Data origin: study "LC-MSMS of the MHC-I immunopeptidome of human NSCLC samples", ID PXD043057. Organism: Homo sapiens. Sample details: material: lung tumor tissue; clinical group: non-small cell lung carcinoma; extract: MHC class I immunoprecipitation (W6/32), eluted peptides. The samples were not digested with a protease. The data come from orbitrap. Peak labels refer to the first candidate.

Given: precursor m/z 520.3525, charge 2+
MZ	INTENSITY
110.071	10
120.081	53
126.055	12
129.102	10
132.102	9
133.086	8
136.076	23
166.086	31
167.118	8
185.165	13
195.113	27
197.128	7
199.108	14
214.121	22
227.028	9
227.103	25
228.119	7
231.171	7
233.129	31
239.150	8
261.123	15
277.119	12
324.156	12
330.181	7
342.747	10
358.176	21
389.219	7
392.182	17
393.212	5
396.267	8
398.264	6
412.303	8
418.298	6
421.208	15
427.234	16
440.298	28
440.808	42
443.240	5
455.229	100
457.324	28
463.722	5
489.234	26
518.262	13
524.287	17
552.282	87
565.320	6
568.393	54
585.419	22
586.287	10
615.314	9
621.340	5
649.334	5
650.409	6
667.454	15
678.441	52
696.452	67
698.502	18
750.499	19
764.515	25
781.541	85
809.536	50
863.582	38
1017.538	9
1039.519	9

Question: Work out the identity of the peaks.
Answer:
- y1, 132.10
- y2, 231.17
- b2-NH3, 239.15
- b7-H2O^2+, 396.27
- a4, 412.30
- b4, 440.30
- b5, 568.39
- b6-H2O, 678.44
- b6, 696.45
- a7, 781.54
- b7, 809.54

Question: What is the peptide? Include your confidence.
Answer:
* VRALKQLVL (99%)
Likely also present: PYPPPPPEF (2+), giving y1 166.09, b2 261.12, b3 358.18, y3 392.18, b4 455.23, y4 489.23, b5 552.28, y5 586.29, b6 649.33